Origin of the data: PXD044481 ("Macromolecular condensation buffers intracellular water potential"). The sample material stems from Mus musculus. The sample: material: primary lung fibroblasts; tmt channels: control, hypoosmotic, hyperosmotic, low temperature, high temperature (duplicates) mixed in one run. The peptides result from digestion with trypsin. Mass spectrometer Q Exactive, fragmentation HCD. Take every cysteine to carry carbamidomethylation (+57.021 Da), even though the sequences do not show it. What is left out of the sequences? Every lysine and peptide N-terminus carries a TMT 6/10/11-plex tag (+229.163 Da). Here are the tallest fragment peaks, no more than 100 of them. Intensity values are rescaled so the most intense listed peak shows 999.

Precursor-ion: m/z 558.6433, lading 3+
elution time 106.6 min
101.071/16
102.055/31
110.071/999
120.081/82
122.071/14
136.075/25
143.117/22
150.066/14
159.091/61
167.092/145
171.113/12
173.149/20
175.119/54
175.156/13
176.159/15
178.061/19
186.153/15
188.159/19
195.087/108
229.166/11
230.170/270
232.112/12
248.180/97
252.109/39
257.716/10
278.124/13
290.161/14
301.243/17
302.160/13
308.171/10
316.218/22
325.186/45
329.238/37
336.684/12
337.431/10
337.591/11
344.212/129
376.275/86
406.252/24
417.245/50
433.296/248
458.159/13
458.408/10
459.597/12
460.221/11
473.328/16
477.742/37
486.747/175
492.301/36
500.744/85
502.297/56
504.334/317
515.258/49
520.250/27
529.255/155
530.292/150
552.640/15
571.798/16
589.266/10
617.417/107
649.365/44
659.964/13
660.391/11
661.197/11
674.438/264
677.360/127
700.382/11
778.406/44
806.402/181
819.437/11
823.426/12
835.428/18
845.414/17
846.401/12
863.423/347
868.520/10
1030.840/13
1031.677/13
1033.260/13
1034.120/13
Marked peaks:
376.28,y1
433.30,y2
504.33,y3
617.42,y4
674.44,y5
406.25,y6^2
868.52,y7
344.21,b1
530.29,b2
677.36,b3
806.40,b4
863.42,b5
500.74,b6^2
529.26,b7^2
845.41,b5-H2O
846.40,b5-NH3
520.25,b7-H2O^2
316.22,a1
502.30,a2
649.37,a3
778.41,a4
835.43,a5
552.64,p-H2O^3
143.12,int(GL-CO)
167.09,int(GH-CO)
171.11,int(GL)
195.09,int(GH)
252.11,int(GHG)
308.17,int(HGL)
102.06,imm E
110.07,imm H
120.08,imm F
159.09,imm W
230.17,whole tag
Call: NWFEGHGLAGK
Certainty: 99%
Other possibilities: none found
Mods: only the fixed ones | Elemental formula: C72[13C]8H118N18[15N]2O19 | Error: -0.6 ppm | Cleavages seen: 10 of 10 | Protein: Protein unc-45 homolog A (Unc45a, Q99KD5) | Organism: Mus musculus | Observed mass: 1672.908 Da